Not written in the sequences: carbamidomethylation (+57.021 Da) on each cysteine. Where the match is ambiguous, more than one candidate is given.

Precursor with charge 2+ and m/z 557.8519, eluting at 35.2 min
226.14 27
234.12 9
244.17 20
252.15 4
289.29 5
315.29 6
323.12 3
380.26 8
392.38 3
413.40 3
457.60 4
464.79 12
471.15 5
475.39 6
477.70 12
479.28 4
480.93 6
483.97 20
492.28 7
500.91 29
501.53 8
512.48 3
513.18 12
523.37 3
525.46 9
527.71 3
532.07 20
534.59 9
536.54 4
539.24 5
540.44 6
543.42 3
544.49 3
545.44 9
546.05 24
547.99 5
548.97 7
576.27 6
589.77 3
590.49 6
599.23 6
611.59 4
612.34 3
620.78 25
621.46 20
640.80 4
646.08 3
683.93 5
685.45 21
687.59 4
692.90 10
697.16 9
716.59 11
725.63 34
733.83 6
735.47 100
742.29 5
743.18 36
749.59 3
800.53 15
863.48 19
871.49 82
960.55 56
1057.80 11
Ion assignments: 244.17: y2 | 315.29: y3 | 525.46: y5 | 735.47: y7 | 863.48: y8 | 960.55: y9 | 480.93: y9^2 | 1057.80: y10 | 252.15: b3 | 380.26: b4 | 590.49: b6 | 687.59: b7 | 800.53: b8 | 871.49: b9 | 226.14: y2-18 | 621.46: y6-17 | 234.12: b3-18 | 548.97: p-18^2
Assignment: GPPKPLPIAPK (near certain, 99%)
Modifications: none
Chemical formula: C54H91N13O12
Theoretical neutral mass: 1113.6910 Da
Bond coverage: 8 of 10
Source protein: Uncharacterized protein (NPIL_72651, A0A8X6IZR8)
Location: 739-749
Protein's organism: Nephila pilipes
Precursor neutral mass: 1113.689 Da
Stretches of unproven order: P5-L6, P10-K11

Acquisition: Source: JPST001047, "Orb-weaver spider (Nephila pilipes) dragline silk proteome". Species: Nephila pilipes. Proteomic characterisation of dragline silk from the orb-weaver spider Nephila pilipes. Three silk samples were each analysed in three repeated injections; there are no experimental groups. The sample: material: dragline silk. Peptides were generated by digestion with trypsin. Mass spectrometer used: LTQ Orbitrap. MS2 resolution: low (0.5 m/z tolerance).